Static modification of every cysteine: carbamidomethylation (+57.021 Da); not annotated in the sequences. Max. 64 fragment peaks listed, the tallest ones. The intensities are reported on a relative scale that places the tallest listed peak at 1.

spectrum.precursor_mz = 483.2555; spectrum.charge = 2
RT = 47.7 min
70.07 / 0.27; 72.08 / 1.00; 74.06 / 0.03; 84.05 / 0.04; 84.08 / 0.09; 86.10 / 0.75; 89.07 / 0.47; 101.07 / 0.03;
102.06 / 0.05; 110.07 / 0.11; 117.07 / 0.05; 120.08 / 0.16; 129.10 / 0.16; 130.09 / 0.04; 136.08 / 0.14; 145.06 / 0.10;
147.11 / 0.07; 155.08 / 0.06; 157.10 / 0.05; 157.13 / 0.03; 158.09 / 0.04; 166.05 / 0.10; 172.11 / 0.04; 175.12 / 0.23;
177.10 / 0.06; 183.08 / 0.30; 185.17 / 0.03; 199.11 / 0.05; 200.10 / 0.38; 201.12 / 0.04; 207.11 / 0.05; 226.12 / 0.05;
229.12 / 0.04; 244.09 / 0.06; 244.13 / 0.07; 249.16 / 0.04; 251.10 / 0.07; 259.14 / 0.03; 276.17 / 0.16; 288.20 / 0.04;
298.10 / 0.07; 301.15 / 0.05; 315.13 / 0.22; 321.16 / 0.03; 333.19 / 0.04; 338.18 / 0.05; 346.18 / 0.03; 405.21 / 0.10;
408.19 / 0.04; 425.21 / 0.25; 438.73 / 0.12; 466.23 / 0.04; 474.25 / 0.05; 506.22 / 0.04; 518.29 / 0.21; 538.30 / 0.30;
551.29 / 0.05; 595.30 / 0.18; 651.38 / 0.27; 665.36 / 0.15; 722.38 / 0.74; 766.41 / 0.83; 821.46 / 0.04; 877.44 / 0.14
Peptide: SGVGFIETR (98%)
Modifications: none
Formula: C42H68N12O14
Matched intensity: 45%
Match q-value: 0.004
Labelled peaks:
70.07 / 0.27 n/a; 72.08 / 1.00 Imm-V; 74.06 / 0.03 Imm-T; 84.05 / 0.04 Imm-E-H2O; 84.08 / 0.09 n/a; 86.10 / 0.75 Imm-L/I; 89.07 / 0.47 n/a; 101.07 / 0.03 n/a;
102.06 / 0.05 Imm-E; 110.07 / 0.11 n/a; 117.07 / 0.05 a2; 120.08 / 0.16 Imm-F; 129.10 / 0.16 int(GV-CO); 130.09 / 0.04 n/a; 136.08 / 0.14 n/a; 145.06 / 0.10 b2;
147.11 / 0.07 n/a; 155.08 / 0.06 n/a; 157.10 / 0.05 int(GV); 157.13 / 0.03 n/a; 158.09 / 0.04 y1-NH3; 166.05 / 0.10 n/a; 172.11 / 0.04 n/a; 175.12 / 0.23 y1;
177.10 / 0.06 n/a; 183.08 / 0.30 n/a; 185.17 / 0.03 n/a; 199.11 / 0.05 n/a; 200.10 / 0.38 n/a; 201.12 / 0.04 n/a; 207.11 / 0.05 n/a; 226.12 / 0.05 b3-H2O;
229.12 / 0.04 n/a; 244.09 / 0.06 n/a; 244.13 / 0.07 b3; 249.16 / 0.04 n/a; 251.10 / 0.07 n/a; 259.14 / 0.03 y2-NH3; 276.17 / 0.16 y2; 288.20 / 0.04 n/a;
298.10 / 0.07 n/a; 301.15 / 0.05 b4; 315.13 / 0.22 n/a; 321.16 / 0.03 n/a; 333.19 / 0.04 y5²⁺; 338.18 / 0.05 n/a; 346.18 / 0.03 n/a; 405.21 / 0.10 y3;
408.19 / 0.04 n/a; 425.21 / 0.25 n/a; 438.73 / 0.12 n/a; 466.23 / 0.04 n/a; 474.25 / 0.05 p-H2O²⁺; 506.22 / 0.04 n/a; 518.29 / 0.21 y4; 538.30 / 0.30 n/a;
551.29 / 0.05 n/a; 595.30 / 0.18 n/a; 651.38 / 0.27 n/a; 665.36 / 0.15 y5; 722.38 / 0.74 y6; 766.41 / 0.83 n/a; 821.46 / 0.04 y7; 877.44 / 0.14 n/a
Probably mixed in: AQDLLSYR, charge 2, m/z 483.26; its peaks: 200.10 = b2 | 315.13 = b3 | 338.18 = y2 | 425.21 = y3 | 538.30 = y4 | 651.38 = y5 | 766.41 = y6

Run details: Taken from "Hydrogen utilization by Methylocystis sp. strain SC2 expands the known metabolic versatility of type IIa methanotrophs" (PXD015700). Taxon: Methylocystis hydrogenophila. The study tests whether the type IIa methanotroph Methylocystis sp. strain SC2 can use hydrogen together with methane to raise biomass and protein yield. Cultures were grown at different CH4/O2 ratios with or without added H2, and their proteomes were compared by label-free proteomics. Conditions of this sample: strain: SC2; material: cells. Digestion: trypsin. Mass spectrometer used: Q Exactive.